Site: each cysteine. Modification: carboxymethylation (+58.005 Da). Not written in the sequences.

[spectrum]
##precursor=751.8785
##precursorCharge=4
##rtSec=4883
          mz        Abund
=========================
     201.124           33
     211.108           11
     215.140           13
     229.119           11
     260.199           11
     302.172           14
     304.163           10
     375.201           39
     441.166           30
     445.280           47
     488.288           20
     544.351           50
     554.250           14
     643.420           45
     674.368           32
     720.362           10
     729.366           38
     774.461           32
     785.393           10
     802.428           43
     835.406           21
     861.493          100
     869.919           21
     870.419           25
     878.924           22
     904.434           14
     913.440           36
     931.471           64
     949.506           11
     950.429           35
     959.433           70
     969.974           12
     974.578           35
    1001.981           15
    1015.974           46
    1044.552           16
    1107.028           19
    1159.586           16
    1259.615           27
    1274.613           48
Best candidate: IQHSITAQDHQPTPDSCIISMVVGQLK
Probability: 90%
Lower-ranked matches: none close
Modified residues: only the fixed ones
Bond coverage: 12 of 26
Residues whose order the peaks leave open: I1-Q11, P12-T13, P14-D15, G24-Q25, L26-K27
Peak annotations: 201.124 (int(SI)); 215.140 (int(IT)); 260.199 (y2); 302.172 (int(SIT)); 445.280 (y4); 544.351 (y5); 643.420 (y6); 720.362 (b13-H2O^2); 729.366 (b13^2); 774.461 (y7); 835.406 (b15^2); 861.493 (y8); 869.919 (b16-H2O^2); 870.419 (b16-H2O^2 M+1); 878.924 (b16^2); 950.429 (b17-H2O^2); 959.433 (b17^2); 974.578 (y9); 1015.974 (b18^2); 1107.028 (b20-H2O^2); 1259.615 (b11)
Likely also present: EVDDLEQWIAER (2+), giving 229.119 (b2); 304.163 (y2); 375.201 (y3); 488.288 (y4); 674.368 (y5); 802.428 (y6); 931.471 (y7); 1044.552 (y8); 1159.586 (y9); 1274.613 (y10)

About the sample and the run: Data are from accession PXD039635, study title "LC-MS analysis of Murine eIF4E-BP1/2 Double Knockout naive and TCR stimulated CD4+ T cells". Species: Mus musculus. Conditions of this sample: material: CD4+ T cells. Proteolysis: trypsin. Acquisition instrument: Orbitrap Fusion.